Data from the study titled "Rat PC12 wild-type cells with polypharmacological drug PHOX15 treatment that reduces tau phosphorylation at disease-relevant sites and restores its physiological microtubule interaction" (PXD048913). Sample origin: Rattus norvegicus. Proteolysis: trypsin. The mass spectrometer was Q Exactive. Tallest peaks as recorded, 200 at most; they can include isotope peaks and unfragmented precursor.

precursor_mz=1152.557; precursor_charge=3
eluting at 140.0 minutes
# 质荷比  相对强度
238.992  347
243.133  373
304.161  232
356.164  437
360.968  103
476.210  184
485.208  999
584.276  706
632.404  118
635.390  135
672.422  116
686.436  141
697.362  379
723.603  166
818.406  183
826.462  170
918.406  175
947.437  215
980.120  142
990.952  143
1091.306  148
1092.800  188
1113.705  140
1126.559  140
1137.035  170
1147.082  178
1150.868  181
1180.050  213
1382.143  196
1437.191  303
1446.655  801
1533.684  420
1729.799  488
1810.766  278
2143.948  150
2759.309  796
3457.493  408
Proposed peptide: C[Pyro-carbamidomethyl]VLEVISDSLSKPSPMPVSPEC[Carbamidomethyl]LETLQGDER (confidence 0.40)
Precursor neutral mass: 3454.649 Da
Interpreted peaks: int(LE) 243.133, y2 304.161, b3 356.164, y4 476.210, b4 485.208, b5 584.276, b6 697.362, y7 818.406, y8 947.437, y12 1446.655, y13 1533.684, y15 1729.799, y25 2759.309